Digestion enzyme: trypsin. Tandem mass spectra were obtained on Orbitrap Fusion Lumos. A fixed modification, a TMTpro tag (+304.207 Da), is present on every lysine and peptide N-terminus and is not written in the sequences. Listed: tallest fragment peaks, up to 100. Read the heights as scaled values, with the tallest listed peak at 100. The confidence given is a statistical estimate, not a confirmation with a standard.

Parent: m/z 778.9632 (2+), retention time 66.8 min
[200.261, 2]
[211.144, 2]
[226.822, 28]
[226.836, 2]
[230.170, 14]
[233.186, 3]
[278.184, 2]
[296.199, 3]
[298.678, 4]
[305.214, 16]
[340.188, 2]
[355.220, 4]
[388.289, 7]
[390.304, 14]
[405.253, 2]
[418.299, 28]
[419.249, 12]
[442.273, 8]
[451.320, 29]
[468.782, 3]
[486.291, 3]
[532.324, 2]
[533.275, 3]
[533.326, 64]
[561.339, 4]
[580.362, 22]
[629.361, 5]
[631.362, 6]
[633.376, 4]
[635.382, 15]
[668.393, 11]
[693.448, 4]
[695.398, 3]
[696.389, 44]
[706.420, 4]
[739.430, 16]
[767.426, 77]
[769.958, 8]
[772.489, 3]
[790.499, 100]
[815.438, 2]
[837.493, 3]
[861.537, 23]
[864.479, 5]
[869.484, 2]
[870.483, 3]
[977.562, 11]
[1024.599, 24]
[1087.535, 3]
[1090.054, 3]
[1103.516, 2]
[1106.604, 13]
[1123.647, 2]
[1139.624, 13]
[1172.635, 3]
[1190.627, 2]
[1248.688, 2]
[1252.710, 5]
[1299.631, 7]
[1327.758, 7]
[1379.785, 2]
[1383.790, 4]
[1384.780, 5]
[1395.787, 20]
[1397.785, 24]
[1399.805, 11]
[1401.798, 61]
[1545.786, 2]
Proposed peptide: LDYAPIEK - very high, 99%
Modifications: only the fixed ones; Chemical formula: C60[13C]14H119N11[15N]4O20; Error: +0.7 ppm; Bonds covered: 7 of 7; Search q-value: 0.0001; Precursor neutral mass: 1555.912 Da; Order taken from the database: none
Labelled peaks: 211.144 [internal-PI], 305.214 [whole tag], 340.188 [internal-PIE], 390.304 [a1], 418.299 [b1], 451.320 [y1], 533.326 [b2], 580.362 [y2], 668.393 [a3], 693.448 [y3], 696.389 [b3], 739.430 [a4], 767.426 [b4], 769.958 [p-H2O++], 772.489 [y4-H2O], 790.499 [y4], 861.537 [y5], 864.479 [b5], 977.562 [b6], 1024.599 [y6], 1106.604 [b7], 1139.624 [y7]